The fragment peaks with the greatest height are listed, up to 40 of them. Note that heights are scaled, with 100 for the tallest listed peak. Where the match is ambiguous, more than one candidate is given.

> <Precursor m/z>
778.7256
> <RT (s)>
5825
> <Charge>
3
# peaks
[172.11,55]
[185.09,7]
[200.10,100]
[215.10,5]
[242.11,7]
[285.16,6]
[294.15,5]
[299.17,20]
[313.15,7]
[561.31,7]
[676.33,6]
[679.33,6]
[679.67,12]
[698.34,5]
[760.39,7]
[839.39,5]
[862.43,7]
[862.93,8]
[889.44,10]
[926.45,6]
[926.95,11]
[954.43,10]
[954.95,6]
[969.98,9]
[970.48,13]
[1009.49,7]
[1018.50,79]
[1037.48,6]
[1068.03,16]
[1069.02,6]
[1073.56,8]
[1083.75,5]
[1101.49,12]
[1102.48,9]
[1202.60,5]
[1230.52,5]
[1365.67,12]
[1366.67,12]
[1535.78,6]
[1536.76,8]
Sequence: [Carbamidomethyl]-AAVPSGASTGIYEALELRDNDK (prob. 70%); something unlisted (prob. 30%)
Precursor neutral mass: 2333.155 Da
Ions assigned:
172.11 a2
185.09 PS internal
200.10 b2
242.11 PSG internal
299.17 b3
313.15 PSGA internal
679.33 y19^3+
679.67 y19^3+ iso1
698.34 b8
760.39 y6
862.43 y15^2+
862.93 y15^2+ iso1
889.44 y7
926.45 y17^2+
926.95 y17^2+ iso1
969.98 y18^2+
970.48 y18^2+ iso1
1009.49 y19-H2O^2+
1018.50 y19^2+
1068.03 y20^2+
1073.56 y9
1202.60 y10
1365.67 y11
1366.67 y11 iso1
1535.78 y13

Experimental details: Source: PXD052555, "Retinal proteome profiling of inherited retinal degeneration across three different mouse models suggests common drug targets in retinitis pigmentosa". The specimen is from Mus musculus. Digest: trypsin. Note that the data were acquired on Q Exactive with HCD fragmentation.